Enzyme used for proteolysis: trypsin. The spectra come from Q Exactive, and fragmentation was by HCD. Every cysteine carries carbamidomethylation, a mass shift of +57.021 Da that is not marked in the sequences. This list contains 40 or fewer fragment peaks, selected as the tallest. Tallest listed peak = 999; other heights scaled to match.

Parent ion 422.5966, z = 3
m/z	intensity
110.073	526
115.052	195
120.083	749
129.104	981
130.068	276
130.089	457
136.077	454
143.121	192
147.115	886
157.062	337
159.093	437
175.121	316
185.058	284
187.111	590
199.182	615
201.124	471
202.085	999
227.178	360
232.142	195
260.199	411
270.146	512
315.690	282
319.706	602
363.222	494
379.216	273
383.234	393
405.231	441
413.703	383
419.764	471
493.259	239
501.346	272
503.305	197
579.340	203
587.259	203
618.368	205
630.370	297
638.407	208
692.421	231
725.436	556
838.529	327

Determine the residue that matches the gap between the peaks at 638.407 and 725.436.
For a gap of 87.029, the match is serine (S), with residue mass 87.032.

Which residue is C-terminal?
Lysine [K].

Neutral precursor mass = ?
That works out to 1264.768 Da: (m/z − 1.00728) × 3.

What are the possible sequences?
SNLLLSHAGILK - confident

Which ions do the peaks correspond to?
y1 (147.115) | y2 (260.199) | y5 (501.346) | y6 (638.407) | y6++ (319.706) | y7 (725.436) | y7++ (363.222) | y8 (838.529) | y8++ (419.764) | b2 (202.085) | y1-H2O (129.104) | y1-NH3 (130.089) | b2-NH3 (185.058) | HAGI internal (379.216) | immonium H (110.073)